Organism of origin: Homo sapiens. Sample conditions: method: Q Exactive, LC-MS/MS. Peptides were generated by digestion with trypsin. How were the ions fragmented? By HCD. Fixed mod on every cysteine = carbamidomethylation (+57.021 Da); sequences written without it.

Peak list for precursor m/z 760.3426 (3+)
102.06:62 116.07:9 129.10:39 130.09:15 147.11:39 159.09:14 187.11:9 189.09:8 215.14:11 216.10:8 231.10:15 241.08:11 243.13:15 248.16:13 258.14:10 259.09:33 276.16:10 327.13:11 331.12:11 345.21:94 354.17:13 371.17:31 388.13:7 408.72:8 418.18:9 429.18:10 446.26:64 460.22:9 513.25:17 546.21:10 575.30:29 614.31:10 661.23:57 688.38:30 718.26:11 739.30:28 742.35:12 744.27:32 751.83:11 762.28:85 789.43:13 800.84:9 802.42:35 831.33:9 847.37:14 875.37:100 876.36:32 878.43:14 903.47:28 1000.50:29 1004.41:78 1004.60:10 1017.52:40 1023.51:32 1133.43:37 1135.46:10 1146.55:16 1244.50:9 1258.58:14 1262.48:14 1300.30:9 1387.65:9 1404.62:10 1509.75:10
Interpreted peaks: 102.06 (immonium E) | 116.07 (y2-NH3^2) | 129.10 (y1-H2O) | 130.09 (y1-NH3) | 147.11 (y1) | 215.14 (internal TL) | 216.10 (internal NT) | 231.10 (internal ET) | 241.08 (internal EE-H2O) | 243.13 (internal LE) | 248.16 (y2) | 259.09 (internal EE) | 331.12 (b5^2) | 345.21 (y3) | 388.13 (internal EEE) | 429.18 (b7-H2O^2) | 446.26 (y4) | 546.21 (b4) | 575.30 (y5) | 661.23 (b5) | 688.38 (y6) | 739.30 (b12^2) | 744.27 (b6-H2O) | 762.28 (b6) | 802.42 (y7) | 847.37 (a7) | 875.37 (b7) | 903.47 (y8) | 1000.50 (y9-NH3) | 1004.41 (b8) | 1017.52 (y9) | 1133.43 (b9) | 1146.55 (y10) | 1258.58 (y11-NH3) | 1262.48 (b10)
Top candidate: RDCNDTLEEENTNLETPTK
Probability correct: 0.99
Next best: none
Molecular formula: C90H147N27O40S
Mass error: +1.8 ppm
Matched intensity: 75%
Protein match: tRNA pseudouridine(38/39) synthase (PUS3, Q9BZE2)
Taxon: Homo sapiens
Observed mass: 2278.006 Da